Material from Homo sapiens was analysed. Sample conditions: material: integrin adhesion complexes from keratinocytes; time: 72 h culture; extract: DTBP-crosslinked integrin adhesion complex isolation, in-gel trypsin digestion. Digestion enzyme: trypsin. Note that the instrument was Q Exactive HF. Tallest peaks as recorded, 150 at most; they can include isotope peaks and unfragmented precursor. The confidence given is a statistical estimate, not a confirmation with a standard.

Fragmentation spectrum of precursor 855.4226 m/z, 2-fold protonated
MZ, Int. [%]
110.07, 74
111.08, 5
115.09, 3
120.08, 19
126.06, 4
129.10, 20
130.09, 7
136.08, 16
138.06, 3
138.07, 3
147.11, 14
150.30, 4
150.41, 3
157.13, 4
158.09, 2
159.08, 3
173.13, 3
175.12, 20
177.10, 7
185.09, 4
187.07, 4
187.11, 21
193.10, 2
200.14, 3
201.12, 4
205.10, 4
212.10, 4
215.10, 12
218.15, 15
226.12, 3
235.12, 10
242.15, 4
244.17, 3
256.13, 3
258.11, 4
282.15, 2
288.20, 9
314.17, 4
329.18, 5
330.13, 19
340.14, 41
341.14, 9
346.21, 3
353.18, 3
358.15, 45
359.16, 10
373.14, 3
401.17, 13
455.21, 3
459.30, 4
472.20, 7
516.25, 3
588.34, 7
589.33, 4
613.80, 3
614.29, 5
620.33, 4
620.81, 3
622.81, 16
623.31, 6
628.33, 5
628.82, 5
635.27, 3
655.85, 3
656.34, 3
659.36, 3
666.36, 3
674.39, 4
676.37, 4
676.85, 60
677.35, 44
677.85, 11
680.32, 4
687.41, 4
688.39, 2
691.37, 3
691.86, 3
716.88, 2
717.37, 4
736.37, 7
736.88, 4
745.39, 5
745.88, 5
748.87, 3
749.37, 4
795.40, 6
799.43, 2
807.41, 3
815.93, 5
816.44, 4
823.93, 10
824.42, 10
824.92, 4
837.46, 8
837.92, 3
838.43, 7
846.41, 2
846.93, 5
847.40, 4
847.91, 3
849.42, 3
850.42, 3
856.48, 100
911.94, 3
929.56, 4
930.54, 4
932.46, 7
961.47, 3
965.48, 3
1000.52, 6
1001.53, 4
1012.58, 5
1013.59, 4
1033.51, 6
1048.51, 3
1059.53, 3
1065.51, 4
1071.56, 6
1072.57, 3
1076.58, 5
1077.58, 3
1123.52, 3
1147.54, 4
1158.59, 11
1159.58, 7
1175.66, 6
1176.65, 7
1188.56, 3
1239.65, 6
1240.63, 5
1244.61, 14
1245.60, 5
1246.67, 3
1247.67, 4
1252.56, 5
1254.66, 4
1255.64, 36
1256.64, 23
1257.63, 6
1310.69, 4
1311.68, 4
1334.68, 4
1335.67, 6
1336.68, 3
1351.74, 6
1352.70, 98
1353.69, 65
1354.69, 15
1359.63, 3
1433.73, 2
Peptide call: GYHPPSAYYAVSQ(deam)LR, probability 98%
Modifications: deamidation on Q13 | Chemical formula: C79H112N20O23 | Theoretical neutral mass: 1708.8209 Da | Precursor mass error: +5.7 ppm | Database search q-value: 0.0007 | Protein match: Laminin subunit beta-3 (LAMB3, Q13751) | Residues: 231-245 | Organism: Homo sapiens | Neutral mass: 1708.831 Da | Stretches of unproven order: G1-Y2, A10-Q13
Fragment ions:
110.07 → imm(H)
111.08 → imm(H) M+1
136.08 → imm(Y)
158.09 → y1-NH3
159.08 → internal-SA
175.12 → y1
185.09 → internal-PS
187.11 → internal-VS
193.10 → a2
235.12 → internal-HP
256.13 → internal-PSA
282.15 → internal-PPS
288.20 → y2
340.14 → b3-H2O
341.14 → b3-H2O M+1
353.18 → internal-PPSA
358.15 → b3
359.16 → b3 M+1
455.21 → b4
516.25 → internal-PPSAY
628.33 → y11^2+
628.82 → y11^2+ M+1
674.39 → y6
676.85 → y12^2+
677.35 → y12^2+ M+1
677.85 → y12^2+ M+2
736.37 → y13-H2O^2+
736.88 → y13-H2O^2+ M+1
745.39 → y13^2+
837.46 → y7
846.41 → p-H2O^2+
846.93 → p-NH3^2+
1000.52 → y8
1001.53 → y8 M+1
1071.56 → y9
1072.57 → y9 M+1
1158.59 → y10
1159.58 → y10 M+1
1188.56 → b11-H2O
1255.64 → y11
1256.64 → y11 M+1
1334.68 → y12-H2O
1335.67 → y12-NH3
1336.68 → y12-NH3 M+1
1352.70 → y12
1353.69 → y12 M+1
1354.69 → y12 M+2